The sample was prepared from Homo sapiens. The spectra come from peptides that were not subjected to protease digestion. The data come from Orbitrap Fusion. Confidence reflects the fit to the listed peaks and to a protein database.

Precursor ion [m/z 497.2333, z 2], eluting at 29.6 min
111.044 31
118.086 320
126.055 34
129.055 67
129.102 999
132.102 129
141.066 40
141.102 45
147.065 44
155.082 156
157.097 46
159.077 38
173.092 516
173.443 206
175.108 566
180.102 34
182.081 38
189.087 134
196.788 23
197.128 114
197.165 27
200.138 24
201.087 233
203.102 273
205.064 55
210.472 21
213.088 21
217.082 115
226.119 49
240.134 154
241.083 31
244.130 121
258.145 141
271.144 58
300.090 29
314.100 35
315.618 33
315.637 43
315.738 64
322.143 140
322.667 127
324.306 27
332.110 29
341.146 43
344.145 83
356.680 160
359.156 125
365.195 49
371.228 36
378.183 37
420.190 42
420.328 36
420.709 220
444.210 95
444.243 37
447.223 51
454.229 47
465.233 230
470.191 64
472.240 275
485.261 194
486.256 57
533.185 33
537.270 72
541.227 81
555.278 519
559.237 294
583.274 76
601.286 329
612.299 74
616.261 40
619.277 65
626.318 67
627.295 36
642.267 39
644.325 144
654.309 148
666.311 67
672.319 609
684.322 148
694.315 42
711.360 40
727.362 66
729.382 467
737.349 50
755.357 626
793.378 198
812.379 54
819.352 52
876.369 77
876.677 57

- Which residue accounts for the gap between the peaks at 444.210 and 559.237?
  Spacing 115.027 -> aspartate (D), residue mass 115.027.

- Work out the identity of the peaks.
  755.36 [b7-CH4SO] | 672.32 [b6] | 175.11 [y2] | 173.09 [a2] | 729.38 [y7-CH4SO] | 601.29 [y6-CH4SO] | 118.09 [y1] | 559.24 [b5] | 472.24 [internal-KDDL] | 201.09 [b2] | 465.23 [precursor-CH4SO²⁺] | 793.38 [y7] | 654.31 [b6-H2O] | 644.33 [a6] | 258.15 [y3-CH4SO] | 322.14 [y3] | 359.16 [internal-KDD] | 444.21 [b4] | 344.15 [internal-DDL] | 541.23 [b5-H2O] | 876.37 [b8] | 486.26 [y5-CH4SO] | 812.38 [b8-CH4SO] | 819.35 [b7] | 157.10 [y2-H2O] | 371.23 [y4-CH4SO]

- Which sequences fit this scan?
  AEKDDLM(+15.99)GV, very strong, 99%